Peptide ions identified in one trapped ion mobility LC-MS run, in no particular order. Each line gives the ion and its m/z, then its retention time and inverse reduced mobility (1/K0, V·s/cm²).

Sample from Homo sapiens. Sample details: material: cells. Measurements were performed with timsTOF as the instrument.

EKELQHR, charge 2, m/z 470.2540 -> 1/K0 0.805, RT 0.5 min
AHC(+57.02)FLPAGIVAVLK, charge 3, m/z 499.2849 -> 1/K0 0.830, RT 69.4 min
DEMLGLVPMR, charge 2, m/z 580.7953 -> 1/K0 0.901, RT 62.6 min
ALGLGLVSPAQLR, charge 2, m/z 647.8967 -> 1/K0 0.971, RT 63.9 min
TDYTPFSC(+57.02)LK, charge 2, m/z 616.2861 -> 1/K0 0.925, RT 46.1 min
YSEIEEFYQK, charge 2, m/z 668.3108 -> 1/K0 0.975, RT 39.9 min
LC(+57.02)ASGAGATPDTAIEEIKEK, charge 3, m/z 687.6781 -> 1/K0 0.960, RT 37.1 min
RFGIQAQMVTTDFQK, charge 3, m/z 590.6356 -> 1/K0 0.836, RT 45.5 min
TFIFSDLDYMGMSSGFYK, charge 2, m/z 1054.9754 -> 1/K0 1.219, RT 84.9 min
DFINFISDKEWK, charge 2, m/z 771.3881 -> 1/K0 1.047, RT 68.1 min
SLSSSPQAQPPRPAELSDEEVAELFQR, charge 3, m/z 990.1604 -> 1/K0 1.039, RT 64.8 min
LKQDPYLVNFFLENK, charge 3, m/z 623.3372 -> 1/K0 0.821, RT 70.4 min
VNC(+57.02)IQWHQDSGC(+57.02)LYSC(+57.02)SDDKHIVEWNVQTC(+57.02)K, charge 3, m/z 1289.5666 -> 1/K0 1.184, RT 46.8 min
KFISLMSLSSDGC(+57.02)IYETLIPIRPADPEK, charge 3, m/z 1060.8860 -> 1/K0 1.207, RT 80.6 min
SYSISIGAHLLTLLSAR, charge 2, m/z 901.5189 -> 1/K0 1.223, RT 81.6 min
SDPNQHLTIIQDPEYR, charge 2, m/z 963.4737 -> 1/K0 1.143, RT 37.1 min
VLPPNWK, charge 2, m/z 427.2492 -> 1/K0 0.765, RT 29.1 min
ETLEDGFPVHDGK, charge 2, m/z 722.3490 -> 1/K0 1.018, RT 30.4 min
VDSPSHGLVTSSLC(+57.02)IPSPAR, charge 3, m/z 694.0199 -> 1/K0 0.883, RT 49.0 min
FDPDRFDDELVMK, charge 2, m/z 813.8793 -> 1/K0 1.072, RT 52.2 min
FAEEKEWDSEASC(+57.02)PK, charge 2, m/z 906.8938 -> 1/K0 1.148, RT 22.9 min
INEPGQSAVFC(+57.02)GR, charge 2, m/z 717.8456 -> 1/K0 0.993, RT 28.5 min
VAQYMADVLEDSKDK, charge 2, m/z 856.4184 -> 1/K0 1.154, RT 40.0 min
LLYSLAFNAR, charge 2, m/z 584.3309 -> 1/K0 0.933, RT 58.4 min
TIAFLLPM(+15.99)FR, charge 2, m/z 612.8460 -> 1/K0 0.909, RT 79.6 min
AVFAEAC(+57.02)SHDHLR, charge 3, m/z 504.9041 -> 1/K0 0.807, RT 16.1 min
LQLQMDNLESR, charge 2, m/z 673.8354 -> 1/K0 0.978, RT 42.9 min
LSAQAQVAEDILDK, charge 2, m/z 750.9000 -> 1/K0 1.024, RT 52.5 min
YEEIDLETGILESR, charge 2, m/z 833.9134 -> 1/K0 1.085, RT 62.5 min
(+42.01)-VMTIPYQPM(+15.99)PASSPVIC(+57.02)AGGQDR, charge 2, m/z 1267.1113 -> 1/K0 1.330, RT 63.8 min
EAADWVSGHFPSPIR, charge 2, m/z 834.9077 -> 1/K0 1.101, RT 54.3 min
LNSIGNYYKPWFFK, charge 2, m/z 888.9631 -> 1/K0 1.141, RT 65.2 min
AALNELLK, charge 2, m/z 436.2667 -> 1/K0 0.792, RT 41.4 min
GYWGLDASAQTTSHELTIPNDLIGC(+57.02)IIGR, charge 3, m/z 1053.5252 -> 1/K0 1.104, RT 84.4 min
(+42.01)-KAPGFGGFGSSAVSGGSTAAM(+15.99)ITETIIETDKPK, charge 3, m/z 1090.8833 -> 1/K0 1.269, RT 73.5 min
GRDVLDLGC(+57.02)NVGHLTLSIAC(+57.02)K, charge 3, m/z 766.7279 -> 1/K0 1.002, RT 61.5 min
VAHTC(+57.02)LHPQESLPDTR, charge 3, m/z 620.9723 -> 1/K0 0.919, RT 17.3 min
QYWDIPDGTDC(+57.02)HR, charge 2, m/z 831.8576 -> 1/K0 1.084, RT 37.5 min
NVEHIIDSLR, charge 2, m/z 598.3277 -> 1/K0 0.973, RT 41.1 min
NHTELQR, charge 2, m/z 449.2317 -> 1/K0 0.803, RT 6.9 min
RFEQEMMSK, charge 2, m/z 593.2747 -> 1/K0 0.931, RT 13.4 min
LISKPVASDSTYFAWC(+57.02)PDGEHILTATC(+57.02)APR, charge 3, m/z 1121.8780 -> 1/K0 1.128, RT 62.1 min
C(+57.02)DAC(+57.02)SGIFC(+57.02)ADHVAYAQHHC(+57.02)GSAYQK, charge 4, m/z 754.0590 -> 1/K0 0.989, RT 27.6 min
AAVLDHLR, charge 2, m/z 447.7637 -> 1/K0 0.838, RT 19.4 min
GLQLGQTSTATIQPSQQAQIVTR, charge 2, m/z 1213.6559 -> 1/K0 1.335, RT 47.2 min
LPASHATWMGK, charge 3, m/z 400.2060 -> 1/K0 0.781, RT 21.4 min